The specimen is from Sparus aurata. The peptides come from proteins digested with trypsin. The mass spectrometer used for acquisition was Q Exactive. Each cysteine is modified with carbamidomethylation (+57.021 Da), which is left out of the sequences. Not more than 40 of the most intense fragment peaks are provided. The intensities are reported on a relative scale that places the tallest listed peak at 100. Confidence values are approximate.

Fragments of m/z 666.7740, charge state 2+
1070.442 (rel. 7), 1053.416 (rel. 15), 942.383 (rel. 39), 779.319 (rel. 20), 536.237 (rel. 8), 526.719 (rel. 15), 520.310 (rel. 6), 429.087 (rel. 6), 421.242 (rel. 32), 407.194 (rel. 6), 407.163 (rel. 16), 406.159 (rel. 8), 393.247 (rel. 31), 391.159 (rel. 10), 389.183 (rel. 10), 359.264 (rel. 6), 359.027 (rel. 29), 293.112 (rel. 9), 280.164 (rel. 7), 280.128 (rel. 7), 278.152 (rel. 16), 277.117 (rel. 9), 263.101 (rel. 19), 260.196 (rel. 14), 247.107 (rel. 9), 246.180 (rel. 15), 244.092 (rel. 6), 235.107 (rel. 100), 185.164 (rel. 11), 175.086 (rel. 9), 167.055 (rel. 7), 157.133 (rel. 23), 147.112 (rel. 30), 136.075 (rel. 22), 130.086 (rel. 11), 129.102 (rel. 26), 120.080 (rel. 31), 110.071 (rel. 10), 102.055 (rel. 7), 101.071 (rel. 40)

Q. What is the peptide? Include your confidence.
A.
1) DFQYNEEEMK [99%]

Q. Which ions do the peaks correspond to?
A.
Q immonium: 101.071
E immonium: 102.055
F immonium: 120.080
y1-H2O: 129.102
y1-NH3: 130.086
Y immonium: 136.075
y1: 147.112
a2: 235.107
int(NE): 244.092
b2: 263.101
y2: 278.152
y3-H2O: 389.183
b3: 391.159
y3: 407.194
y8-H2O^2+: 526.719
y4: 536.237
y6: 779.319
y7: 942.383
y8-NH3: 1053.416
y8: 1070.442

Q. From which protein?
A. V-type proton ATPase subunit C (ATP6V1C1, A0A671V992), residues 258 to 267.

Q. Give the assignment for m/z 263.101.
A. The peak at m/z 263.101 comes from b2, that is, the first 2 residues (DF), charge 1+.

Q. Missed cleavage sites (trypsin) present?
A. No, none.